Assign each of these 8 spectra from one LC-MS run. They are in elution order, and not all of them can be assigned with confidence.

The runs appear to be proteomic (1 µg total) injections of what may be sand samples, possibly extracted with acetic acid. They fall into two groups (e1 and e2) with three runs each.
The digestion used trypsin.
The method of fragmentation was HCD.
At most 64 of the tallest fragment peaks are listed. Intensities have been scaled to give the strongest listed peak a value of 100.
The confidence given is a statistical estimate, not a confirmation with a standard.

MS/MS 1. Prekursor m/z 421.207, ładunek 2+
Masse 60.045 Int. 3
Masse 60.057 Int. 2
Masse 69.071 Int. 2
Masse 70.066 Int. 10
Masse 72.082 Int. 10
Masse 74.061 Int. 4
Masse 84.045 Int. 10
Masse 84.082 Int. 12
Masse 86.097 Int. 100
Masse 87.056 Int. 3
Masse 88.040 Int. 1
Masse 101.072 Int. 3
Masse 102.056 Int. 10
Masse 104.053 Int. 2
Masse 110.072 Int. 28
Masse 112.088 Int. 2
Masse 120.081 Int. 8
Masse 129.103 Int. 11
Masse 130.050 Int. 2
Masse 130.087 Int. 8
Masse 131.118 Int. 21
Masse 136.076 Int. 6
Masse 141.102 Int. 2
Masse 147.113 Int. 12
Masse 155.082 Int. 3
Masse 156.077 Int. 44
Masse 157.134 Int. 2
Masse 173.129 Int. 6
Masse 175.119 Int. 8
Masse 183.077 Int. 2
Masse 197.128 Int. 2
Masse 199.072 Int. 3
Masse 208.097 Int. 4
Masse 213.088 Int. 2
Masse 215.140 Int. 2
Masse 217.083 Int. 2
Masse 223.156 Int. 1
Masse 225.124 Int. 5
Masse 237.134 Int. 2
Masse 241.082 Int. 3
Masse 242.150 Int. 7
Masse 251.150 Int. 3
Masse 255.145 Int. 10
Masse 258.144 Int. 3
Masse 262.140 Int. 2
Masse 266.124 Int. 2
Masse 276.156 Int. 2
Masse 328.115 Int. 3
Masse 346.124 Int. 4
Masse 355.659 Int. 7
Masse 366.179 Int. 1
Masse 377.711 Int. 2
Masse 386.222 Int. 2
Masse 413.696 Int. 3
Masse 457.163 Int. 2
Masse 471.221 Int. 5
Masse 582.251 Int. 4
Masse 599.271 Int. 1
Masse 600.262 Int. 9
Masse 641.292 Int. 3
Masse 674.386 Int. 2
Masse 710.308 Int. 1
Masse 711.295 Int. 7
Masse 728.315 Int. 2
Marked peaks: 60.05 [imm(S)]; 72.08 [imm(V)]; 84.05 [imm(E-H2O)]; 86.10 [imm(L/I)]; 101.07 [imm(Q)]; 102.06 [imm(E)]; 110.07 [imm(H)]; 156.08 [y1]; 199.07 [internal-ES-H2O]; 217.08 [internal-ES]; 225.12 [b2-NH3]; 237.13 [y2-H2O]; 242.15 [b2]; 255.15 [y2]; 328.12 [internal-ESE-H2O]; 346.12 [internal-ESE]; 355.66 [y6-H2O^2]; 366.18 [y3-H2O]; 471.22 [y4]; 582.25 [y5-H2O]; 600.26 [y5]; 710.31 [y6-H2O]; 711.30 [y6-NH3]; 728.32 [y6]
Proposed peptide: LQESEVH (98%)
Molecular formula: C35H56N10O14
Explained intensity: 63%
Backbone bonds with an ion: 5 of 6
Cleavage: one end was not made by the enzyme
Order not fixed by the main ion series: S4-E5

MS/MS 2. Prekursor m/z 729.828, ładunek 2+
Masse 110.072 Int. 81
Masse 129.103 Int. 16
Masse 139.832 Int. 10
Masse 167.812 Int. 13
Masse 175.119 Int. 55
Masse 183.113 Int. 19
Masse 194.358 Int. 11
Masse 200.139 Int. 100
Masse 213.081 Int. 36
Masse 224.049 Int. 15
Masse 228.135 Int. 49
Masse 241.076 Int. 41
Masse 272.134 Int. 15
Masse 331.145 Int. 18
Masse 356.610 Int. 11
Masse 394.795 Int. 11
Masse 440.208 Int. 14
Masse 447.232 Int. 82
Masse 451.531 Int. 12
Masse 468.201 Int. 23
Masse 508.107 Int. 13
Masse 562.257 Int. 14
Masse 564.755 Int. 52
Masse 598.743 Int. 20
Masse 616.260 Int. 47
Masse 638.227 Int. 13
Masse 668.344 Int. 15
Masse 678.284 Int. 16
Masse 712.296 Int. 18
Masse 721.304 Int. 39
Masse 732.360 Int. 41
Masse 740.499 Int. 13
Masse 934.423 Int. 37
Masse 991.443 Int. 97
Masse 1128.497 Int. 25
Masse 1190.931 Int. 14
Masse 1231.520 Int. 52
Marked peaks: 110.07 [imm(H)]; 175.12 [y1]; 200.14 [a2]; 213.08 [internal-CH-CO]; 228.14 [b2]; 241.08 [internal-CH]; 272.13 [y2-NH3]; 331.15 [b3]; 440.21 [a4]; 447.23 [y4]; 468.20 [b4]; 562.26 [y5]; 564.76 [y11^2]; 616.26 [y12^2]; 721.30 [parent-NH3^2]; 732.36 [y7]; 934.42 [y9]; 991.44 [y10]; 1128.50 [y11]; 1231.52 [y12]
Proposed peptide: NICHGSDAVDSANR (99%)
Molecular formula: C56H91N21O23S
Explained intensity: 79%
Backbone bonds with an ion: 8 of 13
Order not fixed by the main ion series: N1-I2, S6-D7, A8-V9, S11-N13

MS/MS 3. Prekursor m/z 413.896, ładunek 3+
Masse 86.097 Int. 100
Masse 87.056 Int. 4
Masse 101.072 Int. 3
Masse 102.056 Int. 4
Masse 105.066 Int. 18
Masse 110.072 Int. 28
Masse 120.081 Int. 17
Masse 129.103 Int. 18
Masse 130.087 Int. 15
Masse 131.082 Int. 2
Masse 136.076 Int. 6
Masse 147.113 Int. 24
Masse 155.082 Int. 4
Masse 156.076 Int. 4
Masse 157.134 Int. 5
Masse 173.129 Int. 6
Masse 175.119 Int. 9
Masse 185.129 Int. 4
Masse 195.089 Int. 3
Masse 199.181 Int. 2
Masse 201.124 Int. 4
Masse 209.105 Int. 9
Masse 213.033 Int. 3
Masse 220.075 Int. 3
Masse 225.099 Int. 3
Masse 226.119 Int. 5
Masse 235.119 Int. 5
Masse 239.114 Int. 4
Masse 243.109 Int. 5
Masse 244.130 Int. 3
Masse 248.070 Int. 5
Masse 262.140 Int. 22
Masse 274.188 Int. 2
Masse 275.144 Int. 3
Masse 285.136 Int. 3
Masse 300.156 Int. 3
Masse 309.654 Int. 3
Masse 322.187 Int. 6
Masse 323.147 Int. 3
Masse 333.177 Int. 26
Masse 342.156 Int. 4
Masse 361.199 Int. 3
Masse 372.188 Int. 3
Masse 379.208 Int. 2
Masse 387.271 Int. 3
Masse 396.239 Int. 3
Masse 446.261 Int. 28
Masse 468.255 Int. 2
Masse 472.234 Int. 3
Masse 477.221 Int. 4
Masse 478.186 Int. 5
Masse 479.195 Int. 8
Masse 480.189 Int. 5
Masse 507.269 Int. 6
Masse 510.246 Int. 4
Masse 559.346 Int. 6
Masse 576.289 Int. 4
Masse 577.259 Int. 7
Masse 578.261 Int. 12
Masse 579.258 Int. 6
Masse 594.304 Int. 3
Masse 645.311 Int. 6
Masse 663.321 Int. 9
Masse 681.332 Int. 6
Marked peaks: 86.10 [imm(L/I)]; 101.07 [imm(Q)]; 110.07 [imm(H)]; 129.10 [y1-H2O]; 130.09 [y1-NH3]; 147.11 [y1]; 157.13 [a2]; 173.13 [internal-SI-CO]; 185.13 [b2]; 195.09 [internal-HG]; 201.12 [internal-SI]; 209.11 [internal-AH]; 244.13 [y2-H2O]; 262.14 [y2]; 300.16 [internal-LAD]; 322.19 [b3]; 323.15 [internal-HGQ]; 333.18 [y3]; 361.20 [b4-H2O]; 379.21 [b4]; 446.26 [y4]; 507.27 [b5]; 559.35 [y5]; 576.29 [b6-H2O]; 594.30 [b6]; 663.32 [b7-H2O]; 681.33 [b7]
Proposed peptide: IAHGQSSILADK (99%)
Molecular formula: C53H90N16O18
Explained intensity: 65%
Backbone bonds with an ion: 10 of 11
Cleavage: one end was not made by the enzyme
Order not fixed by the main ion series: I1-A2

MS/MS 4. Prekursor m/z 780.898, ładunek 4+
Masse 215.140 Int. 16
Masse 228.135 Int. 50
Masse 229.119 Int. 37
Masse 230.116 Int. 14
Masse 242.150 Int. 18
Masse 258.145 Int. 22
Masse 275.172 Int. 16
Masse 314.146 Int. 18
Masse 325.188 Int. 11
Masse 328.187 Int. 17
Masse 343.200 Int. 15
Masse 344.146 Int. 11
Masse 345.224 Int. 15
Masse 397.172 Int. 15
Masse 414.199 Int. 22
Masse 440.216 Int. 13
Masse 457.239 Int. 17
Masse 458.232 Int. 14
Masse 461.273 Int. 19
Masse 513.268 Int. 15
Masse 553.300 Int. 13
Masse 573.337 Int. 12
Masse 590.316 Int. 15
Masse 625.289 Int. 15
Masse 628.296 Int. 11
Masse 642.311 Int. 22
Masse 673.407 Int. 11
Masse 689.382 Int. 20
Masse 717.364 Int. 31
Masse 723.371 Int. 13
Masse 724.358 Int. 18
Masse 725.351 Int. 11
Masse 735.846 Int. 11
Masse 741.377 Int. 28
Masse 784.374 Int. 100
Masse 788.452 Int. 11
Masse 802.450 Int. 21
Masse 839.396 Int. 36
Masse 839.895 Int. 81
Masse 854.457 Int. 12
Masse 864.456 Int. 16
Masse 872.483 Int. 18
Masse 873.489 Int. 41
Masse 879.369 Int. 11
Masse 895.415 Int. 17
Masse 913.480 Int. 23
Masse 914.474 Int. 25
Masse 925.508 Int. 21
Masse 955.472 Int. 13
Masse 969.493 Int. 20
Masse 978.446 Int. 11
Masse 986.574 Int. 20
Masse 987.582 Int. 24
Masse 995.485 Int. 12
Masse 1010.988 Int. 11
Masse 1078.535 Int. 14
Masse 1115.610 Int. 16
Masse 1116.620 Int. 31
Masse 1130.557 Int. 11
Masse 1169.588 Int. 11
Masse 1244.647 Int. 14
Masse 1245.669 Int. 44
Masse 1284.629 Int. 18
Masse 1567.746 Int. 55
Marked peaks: 215.14 [internal-TI]; 228.14 [b2]; 229.12 [internal-VE]; 230.12 [internal-QT]; 242.15 [internal-LQ]; 258.15 [y2-NH3]; 275.17 [y2]; 325.19 [internal-LQT-H2O]; 328.19 [internal-VEV]; 343.20 [internal-LQT]; 344.15 [internal-DVE]; 397.17 [b4-NH3]; 414.20 [b4]; 461.27 [y4]; 513.27 [b5]; 590.32 [y5]; 625.29 [b6-NH3]; 642.31 [b6]; 689.38 [y6]; 723.37 [b7-H2O]; 724.36 [b7-NH3]; 735.85 [y12^2]; 741.38 [b7]; 784.37 [y13^2]; 788.45 [y7]; 839.40 [y14-H2O^2]; 839.90 [y14-NH3^2]; 854.46 [b8]; 925.51 [y8]; 955.47 [y16^2]; 969.49 [b9]; 1010.99 [y17-NH3^2]; 1169.59 [y10]; 1567.75 [y13]
Proposed peptide: LNADVEVIDLQTIQPWDEDHVVESVQK isolated at M+1 (98%)
Molecular formula: C137H215N35O48
Explained intensity: 59%
Backbone bonds with an ion: 17 of 26
Order not fixed by the main ion series: L1-N2, A3-D4, L10-Q11, T12-Q14, W16-D17, E18-D19, S24-V25, Q26-K27

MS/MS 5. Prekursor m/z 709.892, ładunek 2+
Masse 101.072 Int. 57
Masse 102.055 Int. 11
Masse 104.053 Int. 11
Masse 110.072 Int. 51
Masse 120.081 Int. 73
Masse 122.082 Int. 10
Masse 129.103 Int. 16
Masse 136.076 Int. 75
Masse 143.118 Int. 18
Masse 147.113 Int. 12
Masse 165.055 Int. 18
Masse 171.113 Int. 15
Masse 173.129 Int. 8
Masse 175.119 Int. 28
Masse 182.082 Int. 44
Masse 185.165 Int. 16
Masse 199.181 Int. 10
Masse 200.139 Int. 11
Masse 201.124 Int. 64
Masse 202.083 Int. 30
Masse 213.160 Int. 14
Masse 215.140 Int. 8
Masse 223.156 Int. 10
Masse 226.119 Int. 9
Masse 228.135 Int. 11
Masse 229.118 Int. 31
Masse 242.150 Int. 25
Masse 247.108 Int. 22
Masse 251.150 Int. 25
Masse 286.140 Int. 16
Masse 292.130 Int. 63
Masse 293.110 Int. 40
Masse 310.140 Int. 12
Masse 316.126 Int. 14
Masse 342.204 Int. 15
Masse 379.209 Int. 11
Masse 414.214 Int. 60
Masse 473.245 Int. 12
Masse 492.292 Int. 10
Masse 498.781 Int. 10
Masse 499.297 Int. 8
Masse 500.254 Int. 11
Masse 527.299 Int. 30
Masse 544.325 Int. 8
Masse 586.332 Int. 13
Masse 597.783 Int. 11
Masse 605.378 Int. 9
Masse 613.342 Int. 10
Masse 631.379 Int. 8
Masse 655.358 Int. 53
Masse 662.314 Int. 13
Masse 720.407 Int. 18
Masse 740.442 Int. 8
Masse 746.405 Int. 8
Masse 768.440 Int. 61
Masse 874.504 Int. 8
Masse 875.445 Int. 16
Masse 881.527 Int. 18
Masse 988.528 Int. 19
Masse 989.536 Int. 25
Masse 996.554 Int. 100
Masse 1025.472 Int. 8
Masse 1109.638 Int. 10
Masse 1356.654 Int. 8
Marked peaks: 101.07 [imm(Q)]; 110.07 [imm(H)]; 136.08 [imm(Y)]; 182.08 [y1]; 201.12 [internal-ID-CO]; 223.16 [internal-IH-CO]; 229.12 [internal-ID]; 242.15 [internal-LQ]; 251.15 [internal-IH]; 292.13 [y2-H2O]; 293.11 [y2-NH3]; 310.14 [y2]; 342.20 [internal-LID]; 379.21 [internal-HLQ]; 414.21 [b3]; 492.29 [internal-IHLQ]; 498.78 [b8^2]; 527.30 [b4]; 655.36 [b5]; 740.44 [a6]; 746.41 [y6-H2O]; 768.44 [b6]; 881.53 [b7]; 996.55 [b8]; 1109.64 [b9]
Proposed peptide: YIHLQLIDIQY (99%)
Molecular formula: C68H103N15O18
Explained intensity: 60%
Backbone bonds with an ion: 8 of 10
Cleavage: one end was not made by the enzyme
Order not fixed by the main ion series: Y1-H3

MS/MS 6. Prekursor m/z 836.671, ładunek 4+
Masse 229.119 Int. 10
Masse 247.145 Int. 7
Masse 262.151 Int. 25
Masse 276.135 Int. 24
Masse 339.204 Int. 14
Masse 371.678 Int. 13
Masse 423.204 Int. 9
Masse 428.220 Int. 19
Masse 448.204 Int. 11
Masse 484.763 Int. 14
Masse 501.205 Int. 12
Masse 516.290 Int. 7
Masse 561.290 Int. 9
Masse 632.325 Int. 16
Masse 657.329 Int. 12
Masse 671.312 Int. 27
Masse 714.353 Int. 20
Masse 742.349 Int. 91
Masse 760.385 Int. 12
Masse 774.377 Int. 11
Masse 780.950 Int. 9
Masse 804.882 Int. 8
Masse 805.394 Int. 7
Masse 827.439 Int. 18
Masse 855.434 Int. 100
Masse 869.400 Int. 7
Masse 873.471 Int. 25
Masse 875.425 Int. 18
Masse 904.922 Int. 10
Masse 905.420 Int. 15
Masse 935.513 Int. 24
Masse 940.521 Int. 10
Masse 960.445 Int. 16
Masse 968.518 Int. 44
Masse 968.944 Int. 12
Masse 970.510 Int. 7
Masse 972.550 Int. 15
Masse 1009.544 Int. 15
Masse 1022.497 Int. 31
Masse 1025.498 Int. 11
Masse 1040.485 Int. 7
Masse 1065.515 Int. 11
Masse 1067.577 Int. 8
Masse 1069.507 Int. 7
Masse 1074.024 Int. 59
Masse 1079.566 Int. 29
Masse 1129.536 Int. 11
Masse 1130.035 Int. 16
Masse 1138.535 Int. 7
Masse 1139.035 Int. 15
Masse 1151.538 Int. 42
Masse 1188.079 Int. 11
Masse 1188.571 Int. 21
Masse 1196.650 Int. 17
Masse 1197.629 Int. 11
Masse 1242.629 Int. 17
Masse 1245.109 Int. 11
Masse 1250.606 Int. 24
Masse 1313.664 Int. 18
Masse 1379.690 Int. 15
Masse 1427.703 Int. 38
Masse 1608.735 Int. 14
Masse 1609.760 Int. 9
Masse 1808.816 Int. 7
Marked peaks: 229.12 [internal-VE]; 276.14 [internal-FQ]; 339.20 [internal-PIQ]; 371.68 [b7^2]; 423.20 [internal-FFQ]; 428.22 [b8^2]; 484.76 [b9^2]; 501.21 [b4]; 671.31 [b6]; 714.35 [a7]; 742.35 [b7]; 774.38 [b22^3]; 804.88 [y15^2]; 827.44 [a8]; 855.43 [b8]; 869.40 [y16^2]; 904.92 [y17^2]; 905.42 [y17^2 13C]; 935.51 [y8]; 940.52 [a9]; 960.45 [y18-NH3^2]; 968.52 [b9]; 968.94 [y18^2]; 1025.50 [y19^2]; 1065.52 [y20-NH3^2]; 1067.58 [b10]; 1074.02 [y20^2]; 1079.57 [y10]; 1129.54 [y21-H2O^2]; 1130.04 [y21-NH3^2]; 1138.54 [y21^2]; 1139.04 [y21^2 13C]; 1188.08 [y22^2]; 1188.57 [y22^2 13C]; 1242.63 [y11]; 1379.69 [y12]
Proposed peptide: RDNDVAAIIVEPIQAEGGDHYGSPAFFQGLR isolated at M+1 (99%)
Molecular formula: C148H224N42O47
Explained intensity: 64%
Backbone bonds with an ion: 17 of 30
Order not fixed by the main ion series: R1-D4, V5-A6, G17-D19, P24-R31

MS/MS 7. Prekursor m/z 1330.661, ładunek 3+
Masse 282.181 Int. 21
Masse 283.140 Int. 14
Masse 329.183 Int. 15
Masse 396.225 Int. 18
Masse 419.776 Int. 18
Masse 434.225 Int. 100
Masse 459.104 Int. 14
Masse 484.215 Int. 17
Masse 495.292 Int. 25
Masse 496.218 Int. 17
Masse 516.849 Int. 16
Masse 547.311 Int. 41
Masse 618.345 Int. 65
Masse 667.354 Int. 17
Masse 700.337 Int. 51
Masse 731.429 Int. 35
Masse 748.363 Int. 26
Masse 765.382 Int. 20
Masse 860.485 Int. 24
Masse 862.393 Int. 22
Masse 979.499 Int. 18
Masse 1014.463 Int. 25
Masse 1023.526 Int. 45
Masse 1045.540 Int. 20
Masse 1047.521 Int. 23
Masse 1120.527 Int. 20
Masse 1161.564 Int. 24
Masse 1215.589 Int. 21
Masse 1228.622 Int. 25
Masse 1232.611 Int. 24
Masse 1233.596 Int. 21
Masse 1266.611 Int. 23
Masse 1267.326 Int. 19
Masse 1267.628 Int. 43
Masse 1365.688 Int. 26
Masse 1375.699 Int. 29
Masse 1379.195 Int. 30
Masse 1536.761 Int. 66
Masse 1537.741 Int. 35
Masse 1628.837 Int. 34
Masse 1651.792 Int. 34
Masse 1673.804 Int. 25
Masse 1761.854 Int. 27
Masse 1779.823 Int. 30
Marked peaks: 282.18 [internal-PIA]; 283.14 [internal-PAN]; 329.18 [y3-H2O]; 396.23 [internal-PIAN]; 434.23 [y4]; 484.22 [internal-PANNS]; 495.29 [internal-PIANV]; 547.31 [y5]; 618.35 [y6]; 700.34 [b7]; 731.43 [y7]; 860.49 [y8]; 1023.53 [y9]; 1161.56 [b11]; 1215.59 [b12-NH3]; 1232.61 [b12]; 1266.61 [y11]; 1365.69 [y12]; 1379.20 [y26^2]; 1536.76 [y14]; 1651.79 [y15]; 1761.85 [y16-H2O]; 1779.82 [y16]
Proposed peptide: WAASGQVVQSFAPANNSPIANVQN[Deamidated]GNVQDYEIAISEAK isolated at M+1 (60%); WAASGQVVQSFAPANNSPIANVQNGN[Deamidated]VQDYEIAISEAK isolated at M+1 (25%)

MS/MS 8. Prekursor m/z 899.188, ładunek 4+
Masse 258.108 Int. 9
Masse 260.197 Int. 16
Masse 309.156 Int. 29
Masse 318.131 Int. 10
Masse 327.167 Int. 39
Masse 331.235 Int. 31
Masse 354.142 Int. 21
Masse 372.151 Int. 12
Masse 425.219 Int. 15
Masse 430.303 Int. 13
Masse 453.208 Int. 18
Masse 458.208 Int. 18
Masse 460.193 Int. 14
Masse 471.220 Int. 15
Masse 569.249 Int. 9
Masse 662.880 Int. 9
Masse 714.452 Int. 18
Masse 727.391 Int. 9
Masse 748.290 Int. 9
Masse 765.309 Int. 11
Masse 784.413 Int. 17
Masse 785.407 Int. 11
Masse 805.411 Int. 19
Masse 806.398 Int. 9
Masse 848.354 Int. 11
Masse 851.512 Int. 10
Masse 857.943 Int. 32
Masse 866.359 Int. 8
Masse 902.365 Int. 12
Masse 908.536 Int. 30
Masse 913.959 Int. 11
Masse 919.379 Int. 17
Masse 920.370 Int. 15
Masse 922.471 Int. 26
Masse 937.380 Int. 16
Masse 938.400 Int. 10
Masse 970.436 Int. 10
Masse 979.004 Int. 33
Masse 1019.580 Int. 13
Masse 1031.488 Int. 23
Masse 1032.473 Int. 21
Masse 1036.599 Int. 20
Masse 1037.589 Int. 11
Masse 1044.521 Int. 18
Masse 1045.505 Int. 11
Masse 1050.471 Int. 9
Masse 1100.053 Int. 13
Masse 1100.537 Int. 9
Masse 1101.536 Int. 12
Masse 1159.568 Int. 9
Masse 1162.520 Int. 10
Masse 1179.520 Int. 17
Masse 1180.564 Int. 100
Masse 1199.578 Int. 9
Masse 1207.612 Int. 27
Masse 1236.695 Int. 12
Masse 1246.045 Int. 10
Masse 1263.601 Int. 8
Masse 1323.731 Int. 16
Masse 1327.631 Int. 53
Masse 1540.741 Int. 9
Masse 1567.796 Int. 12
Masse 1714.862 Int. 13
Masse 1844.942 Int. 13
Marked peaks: 260.20 [y2]; 309.16 [internal-PTQ-H2O]; 318.13 [b3]; 327.17 [internal-PTQ]; 331.24 [y3]; 430.30 [y4]; 458.21 [internal-PTQM]; 714.45 [y7]; 748.29 [b7-NH3]; 765.31 [b7]; 784.41 [y15^2]; 805.41 [y22^3]; 848.35 [b8-H2O]; 851.51 [y8]; 857.94 [y16^2]; 866.36 [b8]; 908.54 [y9]; 913.96 [y17-NH3^2]; 919.38 [b9-H2O]; 920.37 [b9-NH3]; 922.47 [y17^2]; 937.38 [b9]; 979.00 [y18^2]; 1019.58 [y10-NH3]; 1032.47 [b10-H2O]; 1036.60 [y10]; 1044.52 [y19^2]; 1050.47 [b10]; 1100.05 [y20-NH3^2]; 1179.52 [b11]; 1207.61 [y22^2]; 1236.70 [y12]; 1263.60 [y23-NH3^2]; 1323.73 [y13]; 1567.80 [y15]; 1714.86 [y16]
Proposed peptide: TTDFDNATALEPTQMLEFDESSIQGHGQVVALK isolated at M+1 (98%)
Molecular formula: C155H242N40O56S
Explained intensity: 58%
Backbone bonds with an ion: 20 of 32
Order not fixed by the main ion series: T1-D3, F4-A7, P12-Q14, D19-E20, S22-I23, G27-V29, L32-K33